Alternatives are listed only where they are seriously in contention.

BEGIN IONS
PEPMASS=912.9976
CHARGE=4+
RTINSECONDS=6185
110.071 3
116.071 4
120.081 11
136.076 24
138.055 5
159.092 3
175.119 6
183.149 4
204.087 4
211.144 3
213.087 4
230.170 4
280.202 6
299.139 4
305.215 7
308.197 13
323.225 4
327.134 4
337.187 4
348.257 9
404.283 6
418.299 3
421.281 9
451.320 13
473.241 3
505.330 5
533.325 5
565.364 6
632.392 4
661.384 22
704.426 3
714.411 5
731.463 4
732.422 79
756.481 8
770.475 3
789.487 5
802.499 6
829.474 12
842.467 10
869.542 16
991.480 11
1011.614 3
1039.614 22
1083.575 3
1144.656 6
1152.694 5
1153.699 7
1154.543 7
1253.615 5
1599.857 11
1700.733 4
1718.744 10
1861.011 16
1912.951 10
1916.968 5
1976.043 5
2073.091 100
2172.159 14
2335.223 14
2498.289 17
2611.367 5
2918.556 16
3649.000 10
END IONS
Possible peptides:
#1 [TMTpro]-VEQAPPLIYYVPDFISK[TMTpro]EEEEYLLR (0.90)
Monoisotopic mass: 3647.9624 Da | Precursor mass error: -0.3 ppm | Intensity explained: 38% | Bonds covered: 9 of 24 | Protein match: Probable RNA/DNA demethylase ALKBH6 (Alkbh6, A6J9W2) | Protein positions: 16-40 | Order not fixed by the main ion series: P6-L7, Y9-I15, S16-L24
Fragment matches:
y1	175.119
y10	1599.857
b1	404.283
b2	533.325
b3	661.384
b4	732.422
b5	829.474
b7	1039.614
b8	1152.694
b4-H2O	714.411
a2	505.330
a4	704.426
a7	1011.614
internal PPL	308.197
internal PPLI	421.281
internal PDFI	473.241
imm. F	120.081
imm. Y	136.076
tag ion	305.215

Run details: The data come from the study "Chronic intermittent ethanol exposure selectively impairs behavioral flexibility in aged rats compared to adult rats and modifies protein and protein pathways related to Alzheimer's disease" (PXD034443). Sample origin: Rattus norvegicus. Conditions of this sample: material: hippocampus; time: aged (70 weeks old at start); tmt mix: ethanol gavage and water gavage rats; fraction: 3. Digestion was done with trypsin. Measurements were performed with Q Exactive HF as the instrument.